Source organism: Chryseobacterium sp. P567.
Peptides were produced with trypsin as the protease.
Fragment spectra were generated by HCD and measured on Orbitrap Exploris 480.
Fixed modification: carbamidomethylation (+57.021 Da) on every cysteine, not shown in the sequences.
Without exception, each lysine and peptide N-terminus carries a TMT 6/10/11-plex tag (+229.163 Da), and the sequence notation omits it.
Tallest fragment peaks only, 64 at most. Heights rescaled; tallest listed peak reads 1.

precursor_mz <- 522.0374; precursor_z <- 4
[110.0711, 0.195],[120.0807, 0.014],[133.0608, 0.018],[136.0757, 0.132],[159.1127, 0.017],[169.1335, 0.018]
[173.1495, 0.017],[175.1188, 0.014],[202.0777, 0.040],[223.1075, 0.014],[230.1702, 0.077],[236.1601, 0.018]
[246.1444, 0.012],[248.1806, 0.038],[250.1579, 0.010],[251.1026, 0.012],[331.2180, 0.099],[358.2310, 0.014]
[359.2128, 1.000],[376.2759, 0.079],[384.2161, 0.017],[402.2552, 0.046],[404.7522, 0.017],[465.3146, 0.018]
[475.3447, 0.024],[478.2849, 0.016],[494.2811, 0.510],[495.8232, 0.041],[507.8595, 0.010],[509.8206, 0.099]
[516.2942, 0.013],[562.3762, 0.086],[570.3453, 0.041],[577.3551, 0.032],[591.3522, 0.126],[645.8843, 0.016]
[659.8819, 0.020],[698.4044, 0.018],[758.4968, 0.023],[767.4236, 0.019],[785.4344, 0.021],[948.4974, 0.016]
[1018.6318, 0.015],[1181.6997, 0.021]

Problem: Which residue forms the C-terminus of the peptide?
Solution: K, lysine.

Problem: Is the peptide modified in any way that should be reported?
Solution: Negative.

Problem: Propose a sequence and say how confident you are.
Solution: ATPAQSYYSEPVSVK
Reliability: 98%

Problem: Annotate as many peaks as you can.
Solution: imm. Y 136.0757 | whole tag 230.1702 | y(1) 376.2759 | b(2) 402.2552 | y(2) 475.3447 | y(3) 562.3762 | b(4) 570.3453 | b(5) 698.4044 | y(5) 758.4968 | b(6)-H2O 767.4236 | b(6) 785.4344 | b(7) 948.4974

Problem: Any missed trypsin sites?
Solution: None present.

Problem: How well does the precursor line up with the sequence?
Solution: The theoretical value, m/z 522.0372, yields a relative error of +0.4 ppm.

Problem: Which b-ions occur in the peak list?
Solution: b2, b4, b5, b6 and b7.

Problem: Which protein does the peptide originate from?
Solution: Branched-chain-amino-acid aminotransferase (EU348_21215, A0A411DT64, Chryseobacterium indologenes), residues 158 to 172.